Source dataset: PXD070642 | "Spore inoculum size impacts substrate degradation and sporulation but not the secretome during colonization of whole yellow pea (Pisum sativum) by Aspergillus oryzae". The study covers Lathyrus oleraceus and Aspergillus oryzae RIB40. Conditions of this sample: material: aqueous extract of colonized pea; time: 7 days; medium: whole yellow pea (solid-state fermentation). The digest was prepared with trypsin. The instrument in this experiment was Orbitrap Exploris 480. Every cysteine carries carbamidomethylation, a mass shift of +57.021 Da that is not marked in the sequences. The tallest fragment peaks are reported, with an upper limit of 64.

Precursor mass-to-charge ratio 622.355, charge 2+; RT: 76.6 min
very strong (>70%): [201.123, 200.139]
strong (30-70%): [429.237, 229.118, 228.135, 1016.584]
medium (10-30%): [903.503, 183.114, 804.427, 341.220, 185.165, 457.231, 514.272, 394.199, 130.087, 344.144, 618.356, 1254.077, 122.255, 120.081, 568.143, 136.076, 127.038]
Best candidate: NIIVWDIVSGK [90%]
Molecular formula: C58H94N14O16 | Calculated mass: 1242.6972 Da | Intensity explained: 68% | Protein match: Eukaryotic translation initiation factor 3 subunit B (prt1, Q2URB7) | Species: Aspergillus oryzae | Neutral mass: 1242.695 Da | Residues the ladder does not order: N1-I2, D6-K11
Marked peaks:
* 618.356 = y6
* 804.427 = y7
* 903.503 = y8
* 1016.584 = y9
* 228.135 = b2
* 341.220 = b3
* 130.087 = y1-NH3
* 394.199 = y7-NH3^2+
* 200.139 = a2
* 201.123 = internal-DI-CO
* 229.118 = internal-DI
* 514.272 = internal-IVWD